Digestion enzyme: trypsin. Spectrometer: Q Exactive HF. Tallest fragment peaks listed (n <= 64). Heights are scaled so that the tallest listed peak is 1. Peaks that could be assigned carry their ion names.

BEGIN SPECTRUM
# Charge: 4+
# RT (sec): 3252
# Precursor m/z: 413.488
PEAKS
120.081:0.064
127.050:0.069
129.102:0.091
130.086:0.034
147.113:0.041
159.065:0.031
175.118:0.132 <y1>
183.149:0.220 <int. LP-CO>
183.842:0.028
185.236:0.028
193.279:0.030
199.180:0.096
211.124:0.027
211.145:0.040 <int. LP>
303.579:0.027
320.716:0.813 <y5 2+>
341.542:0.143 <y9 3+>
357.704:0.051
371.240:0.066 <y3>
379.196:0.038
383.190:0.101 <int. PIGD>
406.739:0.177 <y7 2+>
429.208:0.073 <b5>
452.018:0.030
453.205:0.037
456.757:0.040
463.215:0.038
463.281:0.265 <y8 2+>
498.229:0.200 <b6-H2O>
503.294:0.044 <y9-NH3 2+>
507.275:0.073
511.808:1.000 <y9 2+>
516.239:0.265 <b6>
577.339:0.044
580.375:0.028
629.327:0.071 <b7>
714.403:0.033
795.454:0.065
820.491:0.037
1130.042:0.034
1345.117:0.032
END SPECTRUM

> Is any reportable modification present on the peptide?
No modifications to list.

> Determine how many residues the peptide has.
16 amino acid residues.

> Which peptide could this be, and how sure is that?
KGDGASLPIGDLRPVR
How sure: 0.99

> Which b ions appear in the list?
b5, b6 and b7.